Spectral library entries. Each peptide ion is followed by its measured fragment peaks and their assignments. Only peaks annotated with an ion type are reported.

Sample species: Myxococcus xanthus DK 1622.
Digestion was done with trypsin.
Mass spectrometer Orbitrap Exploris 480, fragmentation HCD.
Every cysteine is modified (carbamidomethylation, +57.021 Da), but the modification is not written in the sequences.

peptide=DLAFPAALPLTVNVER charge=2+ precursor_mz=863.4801
m/z 300.155 i 100 id b3
m/z 316.166 i 3 id int(AFP)
m/z 353.218 i 21 id int(PAAL)
m/z 387.204 i 4 id int(AFPA)
m/z 419.229 i 4 id a4
m/z 447.224 i 8 id b4
m/z 517.275 i 4 id y4
m/z 640.373 i 8 id y12++
m/z 686.351 i 4 id b7
m/z 713.907 i 2 id y13++
m/z 717.388 i 3 id y6
m/z 799.435 i 3 id b8
m/z 927.526 i 71 id y8
m/z 1040.610 i 12 id y9
m/z 1111.645 i 7 id y10
m/z 1182.686 i 5 id y11
m/z 1279.737 i 53 id y12
Confidence: 99%

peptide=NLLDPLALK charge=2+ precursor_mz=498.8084
m/z 260.197 i 10 id y2
m/z 271.189 i 3 id y5++
m/z 282.181 i 17 id int(PLA)
m/z 323.209 i 2 id b3-H2O
m/z 324.193 i 3 id b3-NH3
m/z 326.172 i 6 id int(LDP)
m/z 331.234 i 13 id y3
m/z 341.219 i 14 id b3
m/z 395.267 i 5 id int(PLAL)
m/z 397.209 i 11 id int(DPLA)
m/z 439.256 i 3 id int(LLDP)
m/z 444.320 i 3 id y4
m/z 490.295 i 3 id p-NH3++
m/z 541.371 i 94 id y5
m/z 638.387 i 3 id y6-H2O
m/z 656.398 i 45 id y6
m/z 769.482 i 100 id y7
m/z 882.568 i 4 id y8
Confidence: 99%